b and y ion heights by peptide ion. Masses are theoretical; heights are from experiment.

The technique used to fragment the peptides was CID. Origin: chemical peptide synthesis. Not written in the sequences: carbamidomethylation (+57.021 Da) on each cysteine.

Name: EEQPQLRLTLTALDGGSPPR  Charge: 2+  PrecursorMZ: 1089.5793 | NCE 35
```
<mz>369.224</mz><i>4</i> = y3
<mz>456.257</mz><i>1</i> = y4
<mz>513.278</mz><i>2</i> = y5
<mz>570.299</mz><i>88</i> = y6
<mz>685.326</mz><i>4</i> = y7
<mz>725.346</mz><i>1</i> = b6
<mz>727.410</mz><i>1</i> = y14(2+)
<mz>783.952</mz><i>2</i> = y15(2+)
<mz>798.410</mz><i>4</i> = y8
<mz>833.444</mz><i>3</i> = b15(2+)
<mz>861.955</mz><i>2</i> = b16(2+)
<mz>869.448</mz><i>6</i> = y9
<mz>881.448</mz><i>3</i> = b7
<mz>896.507</mz><i>12</i> = y17(2+)
<mz>953.997</mz><i>10</i> = b18(2+)
<mz>960.537</mz><i>59</i> = y18(2+)
<mz>970.495</mz><i>7</i> = y10
<mz>994.532</mz><i>3</i> = b8
<mz>1002.523</mz><i>3</i> = b19(2+)
<mz>1025.058</mz><i>17</i> = y19(2+)
<mz>1184.627</mz><i>6</i> = y12
<mz>1208.663</mz><i>3</i> = b10
<mz>1297.711</mz><i>9</i> = y13
<mz>1309.711</mz><i>1</i> = b11
<mz>1380.748</mz><i>2</i> = b12
<mz>1493.832</mz><i>3</i> = b13
<mz>1608.859</mz><i>100</i> = b14
<mz>1665.881</mz><i>2</i> = b15
<mz>1722.902</mz><i>1</i> = b16
<mz>1792.008</mz><i>6</i> = y17
<mz>1809.934</mz><i>6</i> = b17
```

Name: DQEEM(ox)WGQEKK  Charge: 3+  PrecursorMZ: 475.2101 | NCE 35
```
<mz>244.093</mz><i>15</i> = b2
<mz>275.208</mz><i>4</i> = y2
<mz>295.169</mz><i>2</i> = y5(2+)
<mz>373.135</mz><i>2</i> = b3
<mz>388.208</mz><i>2</i> = y6(2+)
<mz>461.726</mz><i>5</i> = y7(2+)
<mz>526.247</mz><i>19</i> = y8(2+)
<mz>590.769</mz><i>100</i> = y9(2+)
<mz>649.213</mz><i>1</i> = b5
```

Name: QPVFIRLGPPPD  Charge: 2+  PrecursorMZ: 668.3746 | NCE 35
```
<mz>231.098</mz><i>8</i> = y2
<mz>325.187</mz><i>2</i> = b3
<mz>328.150</mz><i>32</i> = y3
<mz>425.203</mz><i>87</i> = y4
<mz>427.766</mz><i>2</i> = b7(2+)
<mz>432.751</mz><i>1</i> = y8(2+)
<mz>456.277</mz><i>6</i> = b8(2+)
<mz>472.255</mz><i>2</i> = b4
<mz>482.225</mz><i>26</i> = y5
<mz>506.285</mz><i>22</i> = y9(2+)
<mz>553.329</mz><i>7</i> = b10(2+)
<mz>555.819</mz><i>16</i> = y10(2+)
<mz>585.340</mz><i>3</i> = b5
<mz>595.309</mz><i>47</i> = y6
<mz>601.856</mz><i>6</i> = b11(2+)
<mz>604.345</mz><i>6</i> = y11(2+)
<mz>751.410</mz><i>100</i> = y7
<mz>854.525</mz><i>2</i> = b7
<mz>864.494</mz><i>30</i> = y8
<mz>911.546</mz><i>7</i> = b8
<mz>1011.562</mz><i>8</i> = y9
<mz>1110.631</mz><i>5</i> = y10
```